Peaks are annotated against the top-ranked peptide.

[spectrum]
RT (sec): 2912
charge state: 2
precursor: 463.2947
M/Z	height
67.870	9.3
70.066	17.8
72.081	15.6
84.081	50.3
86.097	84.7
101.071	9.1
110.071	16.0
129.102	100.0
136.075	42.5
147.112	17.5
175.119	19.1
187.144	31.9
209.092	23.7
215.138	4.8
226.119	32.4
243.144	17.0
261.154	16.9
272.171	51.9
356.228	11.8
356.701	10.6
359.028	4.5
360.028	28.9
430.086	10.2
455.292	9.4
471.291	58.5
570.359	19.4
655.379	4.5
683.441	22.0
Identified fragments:
y1 +K: 147.11
y2 +N: 261.15
y4 +PI: 471.29
y5 +V: 570.36
y6 +L: 683.44
b2 +NK: 243.14
b3 +L: 356.23
b4 +V: 455.29
y1-H2O: 129.10
b2-NH3: 226.12
imm P: 70.07
imm V: 72.08
imm K-NH3: 84.08
imm L/I: 86.10
Best hit: NKLVPINK (prob. 99%)
Chemical formula: C42H76N12O11; Share of listed intensity explained: 64%; From protein: Dual-specificity RNA methyltransferase RlmN (rlmN, Q88PK0); Precursor neutral mass: 924.575 Da

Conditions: Species sampled: Pseudomonas putida KT2440. The sample: strain: PaW85 (KT2440 isogenic); material: whole cells; genotype: rluA deletion; medium: M9 glucose + casamino acids; time: mid-log phase. Proteins were proteolysed with trypsin. These spectra were measured on LTQ Orbitrap XL.